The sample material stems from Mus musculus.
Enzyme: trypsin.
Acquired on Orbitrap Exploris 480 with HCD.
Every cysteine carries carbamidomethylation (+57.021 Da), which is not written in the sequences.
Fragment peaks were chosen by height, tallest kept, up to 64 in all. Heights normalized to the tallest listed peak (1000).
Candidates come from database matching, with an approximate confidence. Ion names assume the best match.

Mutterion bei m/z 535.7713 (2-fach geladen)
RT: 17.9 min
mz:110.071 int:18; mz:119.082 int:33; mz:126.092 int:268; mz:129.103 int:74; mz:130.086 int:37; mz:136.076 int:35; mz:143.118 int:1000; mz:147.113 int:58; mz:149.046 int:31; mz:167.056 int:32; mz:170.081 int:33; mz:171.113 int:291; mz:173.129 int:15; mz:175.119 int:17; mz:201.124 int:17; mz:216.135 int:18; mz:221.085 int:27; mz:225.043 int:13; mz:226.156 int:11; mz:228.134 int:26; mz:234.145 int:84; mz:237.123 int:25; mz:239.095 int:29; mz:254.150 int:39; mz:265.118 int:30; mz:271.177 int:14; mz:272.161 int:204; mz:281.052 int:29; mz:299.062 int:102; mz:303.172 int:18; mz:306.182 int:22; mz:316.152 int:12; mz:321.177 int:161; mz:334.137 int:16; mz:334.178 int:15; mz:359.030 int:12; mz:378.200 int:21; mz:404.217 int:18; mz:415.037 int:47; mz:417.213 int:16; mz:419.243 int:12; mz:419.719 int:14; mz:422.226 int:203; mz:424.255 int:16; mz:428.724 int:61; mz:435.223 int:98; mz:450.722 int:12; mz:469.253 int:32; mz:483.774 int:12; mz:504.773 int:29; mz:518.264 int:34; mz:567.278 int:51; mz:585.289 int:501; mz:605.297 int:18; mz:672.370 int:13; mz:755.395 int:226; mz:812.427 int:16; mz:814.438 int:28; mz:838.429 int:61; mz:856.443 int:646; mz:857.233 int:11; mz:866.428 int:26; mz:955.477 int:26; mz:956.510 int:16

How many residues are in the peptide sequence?
9 residues.

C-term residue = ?
Residue: lysine (K).

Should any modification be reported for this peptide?
Yes. Present: malonylation on K4.

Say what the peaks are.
{"a2": 143.118, "y5": 585.289, "b2": 171.113, "b3": 272.161, "y4": 422.226, "y3": 321.177, "y2": 234.145, "y1-H2O": 129.103, "y1": 147.113, "y5-H2O": 567.278, "b3-H2O": 254.150, "y1-NH3": 130.086, "imm. Y": 136.076, "int(YT)": 265.118, "int(YT-CO)": 237.123, "y4-H2O": 404.217, "y2-H2O": 216.135, "int(VT)": 201.124, "int(VT-CO)": 173.129, "int(TK[Malonyl])": 316.152, "y7++": 450.722}

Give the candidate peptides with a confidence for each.
AVTK[Malonyl]YTSSK
Probability correct: 0.99
Alternatives: n/a

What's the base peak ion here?
Peak m/z 143.118 -> a2: the first 2 residues (AV), charge 1+, minus CO.

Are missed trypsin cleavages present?
Zero.

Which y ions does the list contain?
y1, y2, y3, y4, y5 and y7.